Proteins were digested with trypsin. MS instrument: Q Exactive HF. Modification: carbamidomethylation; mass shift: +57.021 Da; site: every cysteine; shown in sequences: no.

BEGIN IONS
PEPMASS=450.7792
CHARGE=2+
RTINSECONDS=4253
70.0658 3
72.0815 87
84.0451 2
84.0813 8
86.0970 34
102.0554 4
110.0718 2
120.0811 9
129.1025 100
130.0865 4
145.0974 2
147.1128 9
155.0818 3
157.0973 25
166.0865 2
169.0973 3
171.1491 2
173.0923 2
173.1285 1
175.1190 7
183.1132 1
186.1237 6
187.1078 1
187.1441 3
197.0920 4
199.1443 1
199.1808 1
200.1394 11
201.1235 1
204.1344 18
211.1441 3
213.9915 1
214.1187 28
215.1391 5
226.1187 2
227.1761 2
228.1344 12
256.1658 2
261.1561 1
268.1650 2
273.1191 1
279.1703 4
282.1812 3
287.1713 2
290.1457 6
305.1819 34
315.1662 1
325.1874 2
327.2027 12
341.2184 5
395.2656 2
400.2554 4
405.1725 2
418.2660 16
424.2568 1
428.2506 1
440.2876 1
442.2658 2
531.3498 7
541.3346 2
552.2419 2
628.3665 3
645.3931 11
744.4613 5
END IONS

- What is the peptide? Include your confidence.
  GVVNILTGK (prob. 99%)

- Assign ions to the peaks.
  129.1025 (a2), 72.0815 (imm V), 86.0970 (imm L/I), 305.1819 (y3), 214.1187 (internal VN), 157.0973 (b2), 204.1344 (y2), 418.2660 (y4), 228.1344 (internal NI), 327.2027 (internal VNI), 645.3931 (y6), 200.1394 (internal NI-CO), 147.1128 (y1), 84.0813 (imm K-NH3), 531.3498 (y5), 186.1237 (y2-H2O), 341.2184 (internal NIL), 744.4613 (y7), 215.1391 (internal LT), 130.0865 (y1-NH3), 400.2554 (y4-H2O), 187.1441 (internal LT-CO), 628.3665 (y6-NH3), 442.2658 (precursor-NH3++), 287.1713 (y3-H2O), 171.1491 (internal VV-CO), 256.1658 (b3), 227.1761 (internal IL), 440.2876 (internal VNIL), 187.1078 (y2-NH3), 199.1808 (internal IL-CO), 201.1235 (y4-NH3++), 199.1443 (internal VV)